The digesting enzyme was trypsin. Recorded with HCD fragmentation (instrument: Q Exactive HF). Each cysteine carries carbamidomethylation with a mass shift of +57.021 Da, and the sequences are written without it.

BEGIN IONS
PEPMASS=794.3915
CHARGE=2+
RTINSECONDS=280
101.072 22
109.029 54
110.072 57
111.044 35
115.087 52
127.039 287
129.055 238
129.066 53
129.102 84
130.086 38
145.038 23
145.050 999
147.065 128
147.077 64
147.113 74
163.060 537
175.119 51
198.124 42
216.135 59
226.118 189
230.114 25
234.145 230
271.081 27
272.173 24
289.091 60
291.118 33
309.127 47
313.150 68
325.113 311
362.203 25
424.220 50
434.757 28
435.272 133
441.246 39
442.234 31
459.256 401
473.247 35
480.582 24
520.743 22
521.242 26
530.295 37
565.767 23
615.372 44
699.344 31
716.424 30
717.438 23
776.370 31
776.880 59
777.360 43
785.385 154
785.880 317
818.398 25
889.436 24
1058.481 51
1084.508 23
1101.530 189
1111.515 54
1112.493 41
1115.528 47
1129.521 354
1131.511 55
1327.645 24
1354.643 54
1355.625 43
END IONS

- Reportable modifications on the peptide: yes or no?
  Nope.

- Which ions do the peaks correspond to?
  147.113 y1 +K
234.145 y2 +S
362.203 y3 +Q
459.256 y4 +P
530.295 y5 +A
818.398 y9
889.436 y10 +A
1115.528 y12 +PE
230.114 b2 +QT
473.247 b4 +SR
699.344 b6 +PE
1058.481 b11
1129.521 b12 +A
1354.643 b14 +PQ
129.102 y1-H2O
130.086 y1-NH3
216.135 y2-H2O
441.246 y4-H2O
442.234 y4-NH3
520.743 b11-H2O++
1111.515 b12-H2O
1112.493 b12-NH3
101.072 a1
1101.530 a12
785.385 precursor-H2O++
785.880 precursor-NH3++
313.150 internal-PQS
521.242 b11-H2O++ 13C

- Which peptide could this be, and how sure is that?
  QTSRPEAGSGSAPQSK
Confidence: very strong, 99%
Lower-ranked matches: none in contention

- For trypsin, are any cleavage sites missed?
  No site was missed.

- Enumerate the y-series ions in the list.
  y1, y2, y3, y4, y5, y9, y10 and y12.

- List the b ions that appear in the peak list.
  b2, b4, b6, b11, b12 and b14.